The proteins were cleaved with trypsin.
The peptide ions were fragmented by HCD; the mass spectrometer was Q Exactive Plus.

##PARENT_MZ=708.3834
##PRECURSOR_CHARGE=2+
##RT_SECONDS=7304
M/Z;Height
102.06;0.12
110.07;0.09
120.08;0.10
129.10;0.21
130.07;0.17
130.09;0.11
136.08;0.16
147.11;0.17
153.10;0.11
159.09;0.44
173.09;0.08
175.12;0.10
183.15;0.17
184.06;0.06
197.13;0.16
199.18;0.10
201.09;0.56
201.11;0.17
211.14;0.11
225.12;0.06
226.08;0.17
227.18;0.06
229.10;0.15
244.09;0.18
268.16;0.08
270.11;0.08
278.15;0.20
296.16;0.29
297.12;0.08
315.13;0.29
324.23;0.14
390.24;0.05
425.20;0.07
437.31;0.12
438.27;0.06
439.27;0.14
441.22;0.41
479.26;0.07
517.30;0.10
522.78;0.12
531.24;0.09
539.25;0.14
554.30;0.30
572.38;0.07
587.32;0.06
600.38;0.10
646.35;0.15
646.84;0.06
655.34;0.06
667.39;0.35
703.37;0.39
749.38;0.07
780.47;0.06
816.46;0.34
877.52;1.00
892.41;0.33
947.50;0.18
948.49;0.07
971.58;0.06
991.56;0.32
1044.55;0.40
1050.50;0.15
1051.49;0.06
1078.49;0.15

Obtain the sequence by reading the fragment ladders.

The neutral mass of the precursor (m/z 708.3834, 2+) is 1414.752 Da.

y-ion series, C-terminus onward, starting at 19.018 (water plus a proton):
y1 147.11: +128.09 = K
y2 278.15: +131.04 = M
y3 441.22: +163.07 = Y
y4 554.30: +113.08 = L/I
y5 667.39: +113.09 = L/I
y6 780.47: +113.08 = L/I
y7 877.52: +97.05 = P
y8 991.56: +114.04 = N
What is left from the last y ion to MH+: 424.20 = a gap (residues unknown)

b series, reading in from the N-terminus, initial value a proton (1.007):
b? 225.12: +224.11 = a gap (residues unknown)
b? 296.16: +71.04 = A
b? 425.20: +129.04 = E
b? 539.25: +114.05 = N
b? 749.38: +210.13 = possibly L/I + P (order not shown)

These singly charged ions give only part of the sequence: (224.11 Da)AENPLLLYMK. L = Leu or Ile.

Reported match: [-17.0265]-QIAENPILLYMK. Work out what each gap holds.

[-17.0265]-QI accounts for the 224.11 gap (calc. 224.116).
Peptide mass: 1414.753 Da (calculated).

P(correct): 0.99
Peak identities:
y(1) +K	147.11
y(2) +M	278.15
y(3) +Y	441.22
y(4) +L	554.30
y(5) +L	667.39
y(6) +I	780.47
y(7) +P	877.52
y(7)²⁺	439.27
y(8) +N	991.56
b(2) +[-17.0265]-QI	225.12
b(3) +A	296.16
b(4) +E	425.20
b(5) +N	539.25
b(7) +PI	749.38
y(1)-H2O	129.10
y(1)-NH3	130.09
y(10)-H2O²⁺	587.32
a(2)	197.13
a(3)	268.16
int AEN-H2O	297.12
int AEN	315.13
int PIL	324.23
int LLY	390.24
int PILL	437.31
int NPIL	438.27
immonium E	102.06
immonium Y	136.08